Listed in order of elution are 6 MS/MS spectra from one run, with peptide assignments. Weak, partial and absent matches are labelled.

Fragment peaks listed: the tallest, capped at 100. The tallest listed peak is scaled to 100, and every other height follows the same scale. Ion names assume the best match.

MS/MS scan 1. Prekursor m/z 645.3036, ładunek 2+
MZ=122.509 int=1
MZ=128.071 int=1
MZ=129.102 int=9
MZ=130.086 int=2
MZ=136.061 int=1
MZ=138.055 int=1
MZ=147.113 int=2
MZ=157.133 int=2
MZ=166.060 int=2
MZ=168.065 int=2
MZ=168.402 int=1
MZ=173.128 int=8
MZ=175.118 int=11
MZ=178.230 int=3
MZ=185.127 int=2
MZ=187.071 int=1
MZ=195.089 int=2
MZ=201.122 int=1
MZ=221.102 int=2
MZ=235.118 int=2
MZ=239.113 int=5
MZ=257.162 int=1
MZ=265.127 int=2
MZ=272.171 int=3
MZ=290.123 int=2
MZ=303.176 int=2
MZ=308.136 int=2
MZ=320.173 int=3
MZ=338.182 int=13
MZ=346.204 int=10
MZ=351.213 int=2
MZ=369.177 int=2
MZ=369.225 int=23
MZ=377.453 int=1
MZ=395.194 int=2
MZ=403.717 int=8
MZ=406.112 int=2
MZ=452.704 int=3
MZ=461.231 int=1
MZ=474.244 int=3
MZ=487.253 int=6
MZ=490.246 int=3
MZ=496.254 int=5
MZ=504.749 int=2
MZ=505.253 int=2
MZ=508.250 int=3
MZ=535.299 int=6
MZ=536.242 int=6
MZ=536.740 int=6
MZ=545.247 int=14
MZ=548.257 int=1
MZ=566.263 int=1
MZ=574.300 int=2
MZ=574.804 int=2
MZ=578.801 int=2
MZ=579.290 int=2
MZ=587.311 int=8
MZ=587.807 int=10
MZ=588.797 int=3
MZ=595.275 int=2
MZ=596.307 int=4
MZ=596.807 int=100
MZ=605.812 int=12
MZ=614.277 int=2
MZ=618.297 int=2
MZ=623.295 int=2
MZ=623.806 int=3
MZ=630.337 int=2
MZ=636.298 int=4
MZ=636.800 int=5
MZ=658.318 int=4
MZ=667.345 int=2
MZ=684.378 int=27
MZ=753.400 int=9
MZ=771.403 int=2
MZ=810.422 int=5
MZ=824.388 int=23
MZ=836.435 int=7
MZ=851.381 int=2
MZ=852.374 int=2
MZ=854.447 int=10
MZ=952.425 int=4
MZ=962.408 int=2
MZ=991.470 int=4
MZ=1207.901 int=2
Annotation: 173.128 a2, 175.118 y1, 201.122 b2, 303.176 y3, 320.173 b3-H2O, 338.182 b3, 406.112 int(HTS[Phospho]), 496.254 y11-H3PO4²⁺, 508.250 b5-H3PO4, 536.242 y11-H2O²⁺, 536.740 y11-NH3²⁺, 545.247 y11²⁺, 596.307 p-H3PO4²⁺, 636.298 p-H2O²⁺, 636.800 p-NH3²⁺, 667.345 y8-NH3, 684.378 y8, 753.400 y9-H3PO4, 851.381 y9, 854.447 y10-H3PO4, 952.425 y10
Possible identities:
1. TVHTS[Phospho]PGGGLGAR	0.90
2. TVHT[Phospho]SPGGGLGAR	0.05
The peaks do not settle the modification site.
Theoretical neutral mass: 1288.5925 Da | Precursor error: +0.1 ppm | Protein match: Phospholipid phosphatase-related protein type 4 (Plppr4, Q7TME0) | Taxon: Mus musculus

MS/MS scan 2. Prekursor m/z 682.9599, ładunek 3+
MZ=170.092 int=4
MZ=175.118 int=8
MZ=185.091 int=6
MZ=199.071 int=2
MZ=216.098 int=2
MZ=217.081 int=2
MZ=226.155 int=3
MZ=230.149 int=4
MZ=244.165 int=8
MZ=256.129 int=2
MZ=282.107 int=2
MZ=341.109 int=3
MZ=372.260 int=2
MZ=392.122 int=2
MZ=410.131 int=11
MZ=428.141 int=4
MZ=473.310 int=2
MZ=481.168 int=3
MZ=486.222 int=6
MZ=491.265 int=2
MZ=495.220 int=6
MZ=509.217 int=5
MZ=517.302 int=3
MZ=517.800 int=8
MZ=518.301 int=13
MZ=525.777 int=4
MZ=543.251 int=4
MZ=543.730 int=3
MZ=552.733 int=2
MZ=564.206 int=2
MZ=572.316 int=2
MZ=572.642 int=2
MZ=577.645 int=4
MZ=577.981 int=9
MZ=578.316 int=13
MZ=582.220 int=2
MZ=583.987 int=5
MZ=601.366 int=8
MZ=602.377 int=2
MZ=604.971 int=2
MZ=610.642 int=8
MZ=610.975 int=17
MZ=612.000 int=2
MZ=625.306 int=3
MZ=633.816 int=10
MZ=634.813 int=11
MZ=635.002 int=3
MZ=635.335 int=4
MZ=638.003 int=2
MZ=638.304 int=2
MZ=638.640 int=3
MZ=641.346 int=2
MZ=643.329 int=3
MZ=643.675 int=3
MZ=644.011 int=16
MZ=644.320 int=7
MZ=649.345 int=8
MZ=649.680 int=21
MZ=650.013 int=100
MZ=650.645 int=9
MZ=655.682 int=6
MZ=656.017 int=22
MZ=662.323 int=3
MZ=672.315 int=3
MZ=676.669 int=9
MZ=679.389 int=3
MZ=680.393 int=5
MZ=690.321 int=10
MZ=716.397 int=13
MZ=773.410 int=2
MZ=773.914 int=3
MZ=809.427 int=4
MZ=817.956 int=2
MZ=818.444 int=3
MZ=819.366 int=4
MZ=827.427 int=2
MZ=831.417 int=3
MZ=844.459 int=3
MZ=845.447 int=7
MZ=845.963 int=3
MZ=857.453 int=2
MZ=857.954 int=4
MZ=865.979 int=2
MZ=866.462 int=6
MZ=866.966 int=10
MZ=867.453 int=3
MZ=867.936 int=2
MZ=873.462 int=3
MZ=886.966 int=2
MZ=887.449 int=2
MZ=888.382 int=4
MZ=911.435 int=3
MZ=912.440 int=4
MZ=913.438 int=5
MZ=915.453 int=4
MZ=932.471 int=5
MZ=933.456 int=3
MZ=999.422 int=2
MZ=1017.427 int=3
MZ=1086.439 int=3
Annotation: 170.092 b3-H2O²⁺, 226.155 y2-H2O, 244.165 y2, 372.260 y3, 473.310 y4, 486.222 b4, 509.217 b9-H3PO4²⁺, 543.251 b5, 552.733 b10-H3PO4²⁺, 601.366 y6, 662.323 a6, 672.315 b6-H2O, 690.321 b6, 716.397 y7, 819.366 b7, 827.427 y8-H2O, 845.447 y8, 888.382 b8-H3PO4, 915.453 y9-NH3, 932.471 y9, 1017.427 b9-H3PO4
Possible identities:
1. ERAEGFES[Phospho]ESEDGATKPK	0.98
Theoretical neutral mass: 2045.8579 Da | Precursor error: -0.0 ppm | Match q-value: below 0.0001 | Protein match: Ankyrin-2 (Ank2, Q8C8R3) | Taxon: Mus musculus

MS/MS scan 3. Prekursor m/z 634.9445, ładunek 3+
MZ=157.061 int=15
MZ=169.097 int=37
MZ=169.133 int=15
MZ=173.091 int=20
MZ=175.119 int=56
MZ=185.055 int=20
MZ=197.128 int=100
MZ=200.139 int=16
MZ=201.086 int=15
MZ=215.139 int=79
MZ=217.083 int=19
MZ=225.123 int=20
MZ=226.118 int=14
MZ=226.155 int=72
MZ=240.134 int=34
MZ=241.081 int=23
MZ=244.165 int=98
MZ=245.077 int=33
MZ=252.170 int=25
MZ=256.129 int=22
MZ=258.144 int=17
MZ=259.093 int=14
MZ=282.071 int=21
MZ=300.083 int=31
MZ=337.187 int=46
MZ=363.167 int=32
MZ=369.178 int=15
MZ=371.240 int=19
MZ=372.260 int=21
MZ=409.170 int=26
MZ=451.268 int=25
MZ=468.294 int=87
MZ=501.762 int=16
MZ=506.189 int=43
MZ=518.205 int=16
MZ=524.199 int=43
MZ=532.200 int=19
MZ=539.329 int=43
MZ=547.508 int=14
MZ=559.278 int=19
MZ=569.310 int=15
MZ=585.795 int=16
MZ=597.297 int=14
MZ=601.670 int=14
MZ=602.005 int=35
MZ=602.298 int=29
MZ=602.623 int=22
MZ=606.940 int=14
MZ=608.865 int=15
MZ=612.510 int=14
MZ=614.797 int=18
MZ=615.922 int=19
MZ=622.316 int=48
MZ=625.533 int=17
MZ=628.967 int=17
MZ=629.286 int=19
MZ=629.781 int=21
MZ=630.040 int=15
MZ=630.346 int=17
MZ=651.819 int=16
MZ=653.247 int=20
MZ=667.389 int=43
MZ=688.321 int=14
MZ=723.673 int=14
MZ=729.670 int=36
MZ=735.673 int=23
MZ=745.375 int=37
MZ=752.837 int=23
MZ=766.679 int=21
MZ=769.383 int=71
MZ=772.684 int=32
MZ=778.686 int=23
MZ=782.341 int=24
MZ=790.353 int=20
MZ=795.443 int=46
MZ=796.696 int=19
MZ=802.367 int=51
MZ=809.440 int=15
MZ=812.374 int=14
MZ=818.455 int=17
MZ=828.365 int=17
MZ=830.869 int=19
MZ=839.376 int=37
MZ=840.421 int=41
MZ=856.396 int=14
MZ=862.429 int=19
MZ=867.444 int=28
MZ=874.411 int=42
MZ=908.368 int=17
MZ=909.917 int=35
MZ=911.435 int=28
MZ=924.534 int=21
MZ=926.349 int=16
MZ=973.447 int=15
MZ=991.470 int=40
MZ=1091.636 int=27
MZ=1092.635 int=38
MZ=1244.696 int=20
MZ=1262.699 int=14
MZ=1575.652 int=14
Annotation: 175.119 y1, 226.155 b2, 532.200 b9²⁺, 622.316 y6, 769.383 y7, 790.353 y15-H3PO4²⁺, 828.365 b8-H3PO4, 840.421 y8, 926.349 b8
Possible identities:
1. KPNS[Phospho]MSSNHAFSTSATR	0.40
2. KPNSMS[Phospho]SNHAFSTSATR	0.25
3. KPNSMSS[Phospho]NHAFSTSATR	0.20
The peaks do not settle the modification site.
Protein match: Neurotensin receptor type 1 (Ntsr1, O88319) | Taxon: Mus musculus

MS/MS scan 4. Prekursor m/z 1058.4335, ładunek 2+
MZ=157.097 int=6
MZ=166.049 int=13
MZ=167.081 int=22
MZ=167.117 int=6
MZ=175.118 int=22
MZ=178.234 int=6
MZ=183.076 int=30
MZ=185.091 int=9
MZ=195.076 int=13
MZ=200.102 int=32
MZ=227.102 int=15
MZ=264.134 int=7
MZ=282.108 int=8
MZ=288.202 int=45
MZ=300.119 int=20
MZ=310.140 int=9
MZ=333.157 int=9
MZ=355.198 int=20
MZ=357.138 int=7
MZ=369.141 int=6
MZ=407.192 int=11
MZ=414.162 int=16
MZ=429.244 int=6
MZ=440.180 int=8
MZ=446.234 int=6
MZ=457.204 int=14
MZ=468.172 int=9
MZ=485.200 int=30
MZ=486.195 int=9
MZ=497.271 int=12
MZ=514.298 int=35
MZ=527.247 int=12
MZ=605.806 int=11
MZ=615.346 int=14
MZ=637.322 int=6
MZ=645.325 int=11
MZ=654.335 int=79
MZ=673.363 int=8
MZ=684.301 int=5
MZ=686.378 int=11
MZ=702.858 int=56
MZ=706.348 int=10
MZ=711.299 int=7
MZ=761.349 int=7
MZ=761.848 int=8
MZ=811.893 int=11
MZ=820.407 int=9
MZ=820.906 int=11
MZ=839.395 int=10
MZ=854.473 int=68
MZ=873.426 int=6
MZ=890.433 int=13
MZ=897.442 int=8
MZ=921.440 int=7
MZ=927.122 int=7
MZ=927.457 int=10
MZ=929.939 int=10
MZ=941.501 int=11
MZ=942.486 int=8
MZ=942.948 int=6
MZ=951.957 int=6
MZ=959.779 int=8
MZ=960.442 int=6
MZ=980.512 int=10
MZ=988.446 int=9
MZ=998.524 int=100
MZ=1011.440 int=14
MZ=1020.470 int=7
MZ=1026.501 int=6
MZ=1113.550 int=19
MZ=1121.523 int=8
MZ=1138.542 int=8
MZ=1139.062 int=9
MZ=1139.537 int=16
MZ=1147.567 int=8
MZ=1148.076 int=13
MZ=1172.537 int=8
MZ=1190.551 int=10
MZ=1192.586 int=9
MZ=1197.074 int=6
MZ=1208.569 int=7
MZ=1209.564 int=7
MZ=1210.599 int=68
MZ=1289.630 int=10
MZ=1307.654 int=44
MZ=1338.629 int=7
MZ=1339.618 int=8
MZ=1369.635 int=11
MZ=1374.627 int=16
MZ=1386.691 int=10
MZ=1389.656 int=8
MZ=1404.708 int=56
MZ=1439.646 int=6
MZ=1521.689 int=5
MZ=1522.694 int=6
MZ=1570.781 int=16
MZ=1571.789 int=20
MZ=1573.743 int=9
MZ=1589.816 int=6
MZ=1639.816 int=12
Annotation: 175.118 y1, 446.234 y4, 673.363 y7, 897.442 y9, 1369.635 y13, 1439.646 y14-NH3
Possible identities:
1. T[Phospho]S[Phospho]PLTSPTNC[Carbamidomethyl]SHGGLSPSR	0.30
2. T[Phospho]SPLT[Phospho]SPTNC[Carbamidomethyl]SHGGLSPSR	0.20
3. T[Phospho]SPLTS[Phospho]PTNC[Carbamidomethyl]SHGGLSPSR	0.10
4. TS[Phospho]PLT[Phospho]SPTNC[Carbamidomethyl]SHGGLSPSR	0.10
The peaks do not settle the modification site.

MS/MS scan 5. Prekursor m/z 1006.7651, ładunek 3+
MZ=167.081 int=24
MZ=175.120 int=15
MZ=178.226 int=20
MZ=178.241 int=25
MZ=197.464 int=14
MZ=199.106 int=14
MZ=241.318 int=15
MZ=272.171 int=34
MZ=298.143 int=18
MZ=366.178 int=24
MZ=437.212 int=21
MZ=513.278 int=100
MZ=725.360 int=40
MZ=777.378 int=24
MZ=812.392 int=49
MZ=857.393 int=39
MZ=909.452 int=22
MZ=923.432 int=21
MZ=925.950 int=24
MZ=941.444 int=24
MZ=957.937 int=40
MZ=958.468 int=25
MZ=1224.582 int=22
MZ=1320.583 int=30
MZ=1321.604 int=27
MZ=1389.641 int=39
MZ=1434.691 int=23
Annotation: 175.120 y1, 199.106 b2, 272.171 y2, 298.143 int(EAP), 513.278 y5, 725.360 y7, 812.392 y8, 857.393 b8, 923.432 y9-H2O, 941.444 y9, 1320.583 b13-H3PO4, 1389.641 y14-H3PO4
Possible identities:
1. TPSKDQEAPS[Phospho]PEALPS[Phospho]PGQESPDGPSPR	0.90
Theoretical neutral mass: 3017.2693 Da | Precursor error: +1.4 ppm | Protein match: Striated muscle-specific serine/threonine-protein kinase (Speg, Q62407) | Taxon: Mus musculus

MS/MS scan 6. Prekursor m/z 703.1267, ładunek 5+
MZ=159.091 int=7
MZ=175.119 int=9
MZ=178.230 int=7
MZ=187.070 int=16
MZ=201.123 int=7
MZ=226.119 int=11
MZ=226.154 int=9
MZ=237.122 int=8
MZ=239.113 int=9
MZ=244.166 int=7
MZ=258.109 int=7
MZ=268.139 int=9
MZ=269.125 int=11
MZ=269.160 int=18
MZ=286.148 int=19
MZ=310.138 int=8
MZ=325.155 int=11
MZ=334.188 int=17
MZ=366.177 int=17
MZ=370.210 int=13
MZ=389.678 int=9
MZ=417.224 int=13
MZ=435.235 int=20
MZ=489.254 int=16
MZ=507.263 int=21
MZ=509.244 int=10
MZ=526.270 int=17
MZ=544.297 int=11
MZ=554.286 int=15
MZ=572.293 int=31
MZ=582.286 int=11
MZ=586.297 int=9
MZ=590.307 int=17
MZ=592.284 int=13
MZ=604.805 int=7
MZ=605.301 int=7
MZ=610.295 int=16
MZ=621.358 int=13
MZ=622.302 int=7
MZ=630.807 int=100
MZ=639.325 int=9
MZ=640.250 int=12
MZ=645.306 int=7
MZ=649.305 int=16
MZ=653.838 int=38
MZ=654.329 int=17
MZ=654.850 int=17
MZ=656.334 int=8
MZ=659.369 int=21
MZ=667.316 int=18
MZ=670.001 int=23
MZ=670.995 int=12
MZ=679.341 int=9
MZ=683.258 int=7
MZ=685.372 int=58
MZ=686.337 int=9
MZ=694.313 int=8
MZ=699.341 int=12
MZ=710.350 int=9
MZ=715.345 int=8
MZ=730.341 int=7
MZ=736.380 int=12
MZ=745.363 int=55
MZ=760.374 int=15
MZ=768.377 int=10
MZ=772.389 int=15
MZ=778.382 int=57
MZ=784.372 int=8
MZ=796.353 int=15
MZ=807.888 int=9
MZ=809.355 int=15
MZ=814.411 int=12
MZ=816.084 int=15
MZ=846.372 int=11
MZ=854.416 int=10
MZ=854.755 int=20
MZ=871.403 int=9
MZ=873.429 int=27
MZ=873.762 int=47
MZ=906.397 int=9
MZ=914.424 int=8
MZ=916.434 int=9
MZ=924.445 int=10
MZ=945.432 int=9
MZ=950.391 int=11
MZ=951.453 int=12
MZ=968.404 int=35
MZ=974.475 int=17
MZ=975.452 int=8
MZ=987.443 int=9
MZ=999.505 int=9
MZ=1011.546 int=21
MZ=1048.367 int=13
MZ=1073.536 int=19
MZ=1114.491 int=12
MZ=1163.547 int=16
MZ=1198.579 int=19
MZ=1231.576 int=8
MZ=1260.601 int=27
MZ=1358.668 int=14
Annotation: 268.139 b2-H2O, 269.125 b2-NH3, 286.148 b2, 310.138 int(PPD), 366.177 b3-NH3, 509.244 b5-H3PO4, 582.286 y11²⁺, 610.295 b6-H3PO4, 621.358 y6, 622.302 y12-NH3²⁺, 630.807 y12²⁺, 667.316 b7-H3PO4, 686.337 y13-NH3²⁺, 736.380 y7, 745.363 y20³⁺, 760.374 y14²⁺, 778.382 y21³⁺, 796.353 b8-H3PO4, 809.355 b15-NH3²⁺, 816.084 y22³⁺, 854.416 y23³⁺, 854.755 y23³⁺+i, 873.429 y24³⁺, 873.762 y24³⁺+i, 916.434 y25³⁺, 968.404 b10-H3PO4, 1048.367 b10-H2O, 1163.547 y11, 1260.601 y12
Possible identities:
1. ERPGS[Phospho]TGEGDLVSLRENDMKPPDNTDSASTKK	0.55
2. ERPGST[Phospho]GEGDLVSLRENDMKPPDNTDSASTKK	0.20
3. ERPGSTGEGDLVS[Phospho]LRENDMKPPDNTDSASTKK	0.10
The peaks do not settle the modification site.
Protein match: G protein-regulated inducer of neurite outgrowth 1 (Gprin1, Q3UNH4) | Taxon: Mus musculus

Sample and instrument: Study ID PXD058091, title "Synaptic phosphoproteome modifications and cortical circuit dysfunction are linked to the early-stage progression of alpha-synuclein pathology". Organism(s): Mus musculus. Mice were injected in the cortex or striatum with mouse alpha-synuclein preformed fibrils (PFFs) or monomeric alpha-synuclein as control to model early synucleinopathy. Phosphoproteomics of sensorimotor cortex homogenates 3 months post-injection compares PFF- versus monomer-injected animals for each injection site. Digestion enzyme: trypsin. The instrument was Orbitrap Fusion Lumos, and the fragmentation method was HCD.